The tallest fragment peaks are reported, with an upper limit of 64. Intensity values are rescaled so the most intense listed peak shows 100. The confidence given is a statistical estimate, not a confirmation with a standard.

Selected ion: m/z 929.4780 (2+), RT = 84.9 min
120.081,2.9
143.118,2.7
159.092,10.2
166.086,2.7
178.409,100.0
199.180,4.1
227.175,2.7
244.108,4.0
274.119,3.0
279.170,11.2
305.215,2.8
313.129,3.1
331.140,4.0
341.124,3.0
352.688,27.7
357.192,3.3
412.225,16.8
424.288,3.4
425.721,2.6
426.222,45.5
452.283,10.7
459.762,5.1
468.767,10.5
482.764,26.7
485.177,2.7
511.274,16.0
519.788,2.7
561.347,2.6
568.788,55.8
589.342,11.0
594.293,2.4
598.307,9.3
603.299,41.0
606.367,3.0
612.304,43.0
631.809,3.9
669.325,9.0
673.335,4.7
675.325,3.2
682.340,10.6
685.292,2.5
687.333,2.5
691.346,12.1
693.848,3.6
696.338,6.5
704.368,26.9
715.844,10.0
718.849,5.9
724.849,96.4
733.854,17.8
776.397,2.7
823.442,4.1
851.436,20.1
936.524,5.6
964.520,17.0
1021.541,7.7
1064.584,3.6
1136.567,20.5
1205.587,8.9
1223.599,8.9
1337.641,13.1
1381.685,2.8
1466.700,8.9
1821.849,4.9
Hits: {"(tmtpro)-FHDFLGDSWGILF": "almost certain, 99%"}
Formula: C85[13C]7H125N17[15N]2O22 | Calculated mass: 1856.9422 Da | Share of listed intensity explained: 58% | From protein: Peroxiredoxin-6 (PRDX6, P30041) | Position in protein: 25-37 | Species: Homo sapiens | Peptide ends: one end was not made by the enzyme
Assigned peaks: b10-H2O^2+ at 724.849 | b7^2+ at 568.788 | b8^2+ at 612.304 | b8-H2O^2+ at 603.299 | b3 at 704.368 | b7 at 1136.567 | b4 at 851.436 | b10^2+ at 733.854 | b5 at 964.520 | b6^2+ at 511.274 | y2 at 279.170 | b2 at 589.342 | b1 at 452.283 | immonium W at 159.092 | b8 at 1223.599 | b8-H2O at 1205.587 | b10 at 1466.700 | b6 at 1021.541 | b9-H2O^2+ at 696.338 | a5 at 936.524 | IL-CO internal at 199.180 | a4 at 823.442 | SWG internal at 331.140 | WG internal at 244.108 | a1 at 424.288 | WGI internal at 357.192 | SWG-H2O internal at 313.129 | SW internal at 274.119 | immonium F at 120.081 | whole tag at 305.215 | IL internal at 227.175 | y1 at 166.086 | a2 at 561.347

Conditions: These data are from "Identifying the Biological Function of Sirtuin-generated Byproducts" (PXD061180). Organism of origin: Homo sapiens. The sample: strain: HCT116; material: cell lysate; extract: soluble fraction after 48-58 °C heat gradient; multiplexed treatments: water control, O-acetyl-ADP-ribose, ADP-ribose, nicotinamide, NAD, AMP (1 mM each). Proteolytic enzyme: trypsin. The peptide ions were fragmented by HCD; the mass spectrometer was Orbitrap Fusion Lumos.